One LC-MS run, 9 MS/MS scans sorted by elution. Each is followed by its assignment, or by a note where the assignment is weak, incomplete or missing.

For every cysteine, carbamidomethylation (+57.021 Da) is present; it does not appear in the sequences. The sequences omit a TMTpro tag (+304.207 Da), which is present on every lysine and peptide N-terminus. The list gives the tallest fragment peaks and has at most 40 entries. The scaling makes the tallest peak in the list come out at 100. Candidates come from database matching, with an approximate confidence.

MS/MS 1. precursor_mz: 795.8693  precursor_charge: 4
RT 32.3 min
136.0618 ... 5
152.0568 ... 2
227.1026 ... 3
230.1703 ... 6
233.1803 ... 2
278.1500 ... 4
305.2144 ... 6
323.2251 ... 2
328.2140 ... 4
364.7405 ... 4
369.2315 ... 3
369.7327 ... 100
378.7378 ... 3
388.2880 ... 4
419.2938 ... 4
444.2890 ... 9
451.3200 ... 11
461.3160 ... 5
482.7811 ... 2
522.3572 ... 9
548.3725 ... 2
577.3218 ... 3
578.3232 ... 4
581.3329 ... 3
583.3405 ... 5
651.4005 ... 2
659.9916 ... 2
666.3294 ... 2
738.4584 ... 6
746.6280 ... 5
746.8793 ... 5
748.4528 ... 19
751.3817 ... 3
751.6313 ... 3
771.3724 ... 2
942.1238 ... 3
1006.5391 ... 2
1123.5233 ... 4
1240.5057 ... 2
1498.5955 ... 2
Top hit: RPPT(ph)PEAQS(ph)EEERSDEEPEAK picked at isotope +1 (confidence 45%) or RPPT(ph)PEAQSEEERS(ph)DEEPEAK picked at isotope +1 (confidence 45%)
Positional isomers that this scan does not fully resolve.
Matched peaks (first sequence): b4-98(2+) at 369.7327; y4 at 748.4528; y1 at 451.3200; y2 at 522.3572; cleaved tag at 305.2144; b4-98 at 738.4584; b1 at 461.3160; b3(2+) at 328.2140; y17-98(2+) at 1123.5233; PE internal at 227.1026; y6 at 1006.5391; y3 at 651.4005; b6-98(2+) at 482.7811

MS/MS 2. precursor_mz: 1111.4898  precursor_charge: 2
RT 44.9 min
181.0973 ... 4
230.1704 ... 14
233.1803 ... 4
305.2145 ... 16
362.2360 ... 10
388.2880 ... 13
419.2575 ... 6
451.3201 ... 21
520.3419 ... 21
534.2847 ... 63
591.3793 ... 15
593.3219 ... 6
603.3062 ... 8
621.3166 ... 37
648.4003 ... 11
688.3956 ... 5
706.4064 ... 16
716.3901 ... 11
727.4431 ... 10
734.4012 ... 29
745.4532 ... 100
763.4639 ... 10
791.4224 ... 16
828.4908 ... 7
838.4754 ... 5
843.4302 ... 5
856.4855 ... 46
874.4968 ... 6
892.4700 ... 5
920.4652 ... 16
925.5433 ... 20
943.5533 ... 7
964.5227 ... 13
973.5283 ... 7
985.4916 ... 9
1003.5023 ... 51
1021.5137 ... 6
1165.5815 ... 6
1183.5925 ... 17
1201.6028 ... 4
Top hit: GGDSIGET(ph)PT(ph)PGAS(ph)K (confidence 95%)
Matched peaks: y5-98 at 745.4532; b3 at 534.2847; b8-98 at 1003.5023; b4 at 621.3166; b5 at 734.4012; y2-98 at 520.3419; y1 at 451.3201; b6 at 791.4224; a5 at 706.4064; b7 at 920.4652; cleaved tag at 305.2145; y3-98 at 591.3793; b5-18 at 716.3901; y4-98 at 648.4003; b1 at 362.2360; b4-18 at 603.3062; b2 at 419.2575; a4 at 593.3219; a7 at 892.4700; y5 at 843.4302

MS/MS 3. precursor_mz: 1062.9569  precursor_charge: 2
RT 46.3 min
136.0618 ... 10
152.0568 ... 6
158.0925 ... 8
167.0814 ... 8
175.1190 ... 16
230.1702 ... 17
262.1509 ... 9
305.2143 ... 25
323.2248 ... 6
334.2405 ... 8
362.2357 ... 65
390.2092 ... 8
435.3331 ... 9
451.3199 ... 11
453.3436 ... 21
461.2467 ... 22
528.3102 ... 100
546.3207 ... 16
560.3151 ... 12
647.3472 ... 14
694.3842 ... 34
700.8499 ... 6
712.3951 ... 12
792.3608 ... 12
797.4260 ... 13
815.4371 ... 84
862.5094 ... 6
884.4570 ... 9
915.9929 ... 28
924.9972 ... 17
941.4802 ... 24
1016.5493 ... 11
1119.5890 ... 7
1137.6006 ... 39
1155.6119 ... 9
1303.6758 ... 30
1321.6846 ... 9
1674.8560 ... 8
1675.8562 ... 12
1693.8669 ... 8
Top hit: GPS(ph)PS(ph)PVGS(ph)PASVAQSR (confidence 90%)
Matched peaks: b3-98 at 528.3102; y8 at 815.4371; b1 at 362.2357; y12-98 at 1137.6006; cleaved tag at 305.2143; y10-98 at 941.4802; y4 at 461.2467; y1 at 175.1190; y6 at 647.3472; y8-18 at 797.4260; y5 at 560.3151; b5-98 at 792.3608; y2 at 262.1509; y9-98 at 884.4570; y3 at 390.2092; y1-17 at 158.0925; a1 at 334.2405

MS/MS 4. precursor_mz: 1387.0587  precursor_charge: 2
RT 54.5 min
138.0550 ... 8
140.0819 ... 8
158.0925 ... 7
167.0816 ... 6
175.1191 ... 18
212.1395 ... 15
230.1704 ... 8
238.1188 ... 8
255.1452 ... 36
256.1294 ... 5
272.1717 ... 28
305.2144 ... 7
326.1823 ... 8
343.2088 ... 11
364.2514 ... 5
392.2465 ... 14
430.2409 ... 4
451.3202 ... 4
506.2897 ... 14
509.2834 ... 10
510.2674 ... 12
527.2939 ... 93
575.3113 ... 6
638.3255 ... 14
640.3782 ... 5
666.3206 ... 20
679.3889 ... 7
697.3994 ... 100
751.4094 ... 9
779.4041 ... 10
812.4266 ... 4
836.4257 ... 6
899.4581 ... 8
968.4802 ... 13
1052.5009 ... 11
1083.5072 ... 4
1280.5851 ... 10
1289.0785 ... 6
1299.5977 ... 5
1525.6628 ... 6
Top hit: SNCLGTDEDS(ph)QDS(ph)SDGIPSAPR picked at isotope +1 (confidence 85%) or SNCLGTDEDS(ph)QDSS(ph)DGIPSAPR picked at isotope +1 (confidence 5%) or SNCLGT(ph)DEDSQDS(ph)SDGIPSAPR picked at isotope +1 (confidence 5%)
Positional isomers that this scan does not fully resolve.
Matched peaks (first sequence): y7 at 697.3994; y5 at 527.2939; y2-17 at 255.1452; y2 at 272.1717; b3 at 666.3206; y1 at 175.1191; a3 at 638.3255; b1 at 392.2465; b2 at 506.2897; y10-98 at 968.4802; y5-17 at 510.2674; b7 at 1052.5009; y3 at 343.2088; b4 at 779.4041; y5-18 at 509.2834; a4 at 751.4094; y3-17 at 326.1823; PSA-18 internal at 238.1188; y9 at 899.4581; cleaved tag at 305.2144; y1-17 at 158.0925; y7-18 at 679.3889; b5 at 836.4257; y6 at 640.3782; PSA internal at 256.1294; a1 at 364.2514; y8 at 812.4266; y11-98 at 1083.5072; y4 at 430.2409

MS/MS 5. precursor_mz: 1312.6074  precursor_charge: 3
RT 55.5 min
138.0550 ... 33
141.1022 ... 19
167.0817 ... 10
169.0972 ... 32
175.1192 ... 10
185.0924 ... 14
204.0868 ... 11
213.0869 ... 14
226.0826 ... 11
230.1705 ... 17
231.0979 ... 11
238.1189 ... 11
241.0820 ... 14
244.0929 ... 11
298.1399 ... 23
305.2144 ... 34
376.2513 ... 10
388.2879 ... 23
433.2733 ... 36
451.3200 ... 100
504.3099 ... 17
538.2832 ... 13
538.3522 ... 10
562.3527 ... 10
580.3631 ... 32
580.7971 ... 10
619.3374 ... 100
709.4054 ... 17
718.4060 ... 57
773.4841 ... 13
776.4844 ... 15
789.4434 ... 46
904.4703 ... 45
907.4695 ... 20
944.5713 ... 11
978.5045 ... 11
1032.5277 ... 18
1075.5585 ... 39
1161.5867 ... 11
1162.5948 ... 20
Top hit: QADVADQQTTELPAENGETENQSPAS(ph)EEEK picked at isotope +2 (confidence 90%)
Matched peaks: b3 at 619.3374; y1 at 451.3200; b4 at 718.4060; b5 at 789.4434; b6 at 904.4703; y7-98 at 1075.5585; b1 at 433.2733; cleaved tag at 305.2144; PA internal at 169.0972; y2 at 580.3631; PAE internal at 298.1399; y8-98 at 1162.5948; y5-98 at 907.4695; PA-28 internal at 141.1022; b7 at 1032.5277; b2 at 504.3099; y3 at 709.4054; TE-18 internal at 213.0869; SP internal at 185.0924; y7-98(2+) at 538.2832; DQ internal at 244.0929; TE internal at 231.0979; y6-98 at 978.5045; y2-18 at 562.3527; SP-18 internal at 167.0817

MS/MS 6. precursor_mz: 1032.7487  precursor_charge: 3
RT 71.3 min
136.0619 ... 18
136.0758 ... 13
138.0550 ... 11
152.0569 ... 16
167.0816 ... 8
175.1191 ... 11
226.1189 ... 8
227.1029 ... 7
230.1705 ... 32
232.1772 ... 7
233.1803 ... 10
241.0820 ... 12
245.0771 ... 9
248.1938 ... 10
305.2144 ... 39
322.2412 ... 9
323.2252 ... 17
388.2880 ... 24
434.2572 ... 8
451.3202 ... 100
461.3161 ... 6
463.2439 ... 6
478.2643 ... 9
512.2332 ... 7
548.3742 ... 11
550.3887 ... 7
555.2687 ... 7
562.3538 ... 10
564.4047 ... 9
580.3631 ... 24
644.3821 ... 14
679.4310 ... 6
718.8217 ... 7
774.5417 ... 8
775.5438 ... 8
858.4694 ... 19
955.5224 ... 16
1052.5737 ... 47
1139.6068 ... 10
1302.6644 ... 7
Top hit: NRS(ph)PS(ph)DS(ph)DM(ox)EDYSPPPSLSEVAR (confidence 80%)
Matched peaks: y10 at 1052.5737; cleaved tag at 305.2144; y8 at 858.4694; y9 at 955.5224; b3-98 at 644.3821; immonium Y at 136.0758; y1 at 175.1191; y11 at 1139.6068; y9(2+) at 478.2643; y12 at 1302.6644; b6-98(2+) at 512.2332

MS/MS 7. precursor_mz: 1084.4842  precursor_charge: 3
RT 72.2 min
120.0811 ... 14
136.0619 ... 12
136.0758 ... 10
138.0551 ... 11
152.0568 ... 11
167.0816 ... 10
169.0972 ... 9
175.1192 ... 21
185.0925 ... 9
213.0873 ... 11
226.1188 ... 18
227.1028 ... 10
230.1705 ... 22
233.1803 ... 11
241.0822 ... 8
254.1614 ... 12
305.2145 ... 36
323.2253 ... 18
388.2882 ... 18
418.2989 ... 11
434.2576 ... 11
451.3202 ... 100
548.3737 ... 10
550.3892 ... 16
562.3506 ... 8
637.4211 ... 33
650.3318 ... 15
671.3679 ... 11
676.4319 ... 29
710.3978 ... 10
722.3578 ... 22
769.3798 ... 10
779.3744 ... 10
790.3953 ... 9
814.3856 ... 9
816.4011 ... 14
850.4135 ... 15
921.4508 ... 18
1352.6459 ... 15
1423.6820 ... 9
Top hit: ETDEAAFEPDY(ph)N(deam)ESDSESNVSVK (confidence 20%) or ETDEAAFEPDYNESDSES(ph)NVSVK picked at isotope +1 (confidence 20%) or ETDEAAFEPDYNESDS(ph)ESNVSVK picked at isotope +1 (confidence 15%) or ETDEAAFEPDYNES(ph)DSESNVSVK picked at isotope +1 (confidence 10%)
Matched peaks (first sequence): y1 at 451.3202; cleaved tag at 305.2145; y3 at 637.4211; b6 at 921.4508; y2 at 550.3892; b5 at 850.4135; b3 at 650.3318; immonium F at 120.0811; b1 at 434.2576; b4 at 779.3744; immonium Y at 136.0758

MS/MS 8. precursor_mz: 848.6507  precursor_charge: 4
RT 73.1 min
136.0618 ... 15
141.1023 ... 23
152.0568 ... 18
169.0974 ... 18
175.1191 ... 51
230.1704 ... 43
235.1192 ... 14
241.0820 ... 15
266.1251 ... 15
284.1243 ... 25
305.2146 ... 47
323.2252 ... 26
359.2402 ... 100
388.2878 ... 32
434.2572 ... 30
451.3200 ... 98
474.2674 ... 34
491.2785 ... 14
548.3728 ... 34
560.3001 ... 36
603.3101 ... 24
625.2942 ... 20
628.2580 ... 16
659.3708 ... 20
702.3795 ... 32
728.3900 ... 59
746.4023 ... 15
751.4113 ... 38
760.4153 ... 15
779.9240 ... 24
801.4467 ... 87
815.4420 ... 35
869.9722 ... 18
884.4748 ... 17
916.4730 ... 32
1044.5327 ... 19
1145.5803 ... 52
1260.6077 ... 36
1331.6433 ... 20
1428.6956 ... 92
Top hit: EGS(ph)VS(ph)PKEDGAHPADTQDVVEDALR picked at isotope +1 (confidence 99%)
Matched peaks: y3 at 359.2402; y13 at 1428.6956; y7 at 801.4467; y10 at 1145.5803; y1 at 175.1191; cleaved tag at 305.2146; y11 at 1260.6077; b3-98 at 560.3001; y4 at 474.2674; y8 at 916.4730; y6 at 702.3795; b1 at 434.2572; PAD internal at 284.1243; y5 at 603.3101; PA-28 internal at 141.1023; b4-98 at 659.3708; y12 at 1331.6433; y9 at 1044.5327; PA internal at 169.0974; PADTQD internal at 628.2580; GAH internal at 266.1251; HP internal at 235.1192; b2 at 491.2785

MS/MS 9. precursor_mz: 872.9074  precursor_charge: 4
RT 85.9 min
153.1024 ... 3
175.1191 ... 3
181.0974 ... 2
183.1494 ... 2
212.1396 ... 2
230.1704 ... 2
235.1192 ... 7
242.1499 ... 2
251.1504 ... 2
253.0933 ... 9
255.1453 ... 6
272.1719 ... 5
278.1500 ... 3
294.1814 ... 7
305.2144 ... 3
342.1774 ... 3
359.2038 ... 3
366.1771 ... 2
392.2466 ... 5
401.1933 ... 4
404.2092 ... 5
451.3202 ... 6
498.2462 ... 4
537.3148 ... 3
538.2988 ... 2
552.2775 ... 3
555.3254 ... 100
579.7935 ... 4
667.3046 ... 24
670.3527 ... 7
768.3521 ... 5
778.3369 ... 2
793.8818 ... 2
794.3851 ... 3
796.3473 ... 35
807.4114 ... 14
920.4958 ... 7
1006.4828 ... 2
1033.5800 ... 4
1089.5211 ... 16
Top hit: SCEEPLT(ph)PPPHS(ph)PTSMLQ(deam)LIHDPVSPR picked at isotope +1 (confidence 40%) or SCEEPLT(ph)PPPHS(ph)PTSMLQLIHDPVSPR picked at isotope +2 (confidence 25%) or SCEEPLT(ph)PPPHSPTS(ph)MLQLIHDPVSPR picked at isotope +2 (confidence 5%) or SCEEPLTPPPHS(ph)PTS(ph)MLQLIHDPVSPR picked at isotope +2 (confidence 5%)
Matched peaks (first sequence): y5 at 555.3254; y7 at 807.4114; HD internal at 253.0933; PH internal at 235.1192; y8 at 920.4958; y6 at 670.3527; y2-17 at 255.1453; b1 at 392.2466; y2 at 272.1719; y7(2+) at 404.2092; y9 at 1033.5800; b2 at 552.2775; y3 at 359.2038; y3-17 at 342.1774; y5-18 at 537.3148; cleaved tag at 305.2144; y1 at 175.1191; y5-17 at 538.2988; IH internal at 251.1504; IHD internal at 366.1771

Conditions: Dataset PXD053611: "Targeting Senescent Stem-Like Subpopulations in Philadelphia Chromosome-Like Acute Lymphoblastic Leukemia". Biological source: Mus musculus. Experimental condition: run type: fraction series; material: leukemia cells from xenograft; health: CRLF2-rearranged Ph-like B-cell acute lymphoblastic leukemia; treatment: ruxolitinib in vivo; extract: TiO2 phosphopeptide enrichment; mixed channels: ruxolitinib 0, 3, 7, 28, 56 days in two xenograft models; fraction: 6. Proteolysis: trypsin. Instrument: Q Exactive HF; fragmentation: HCD.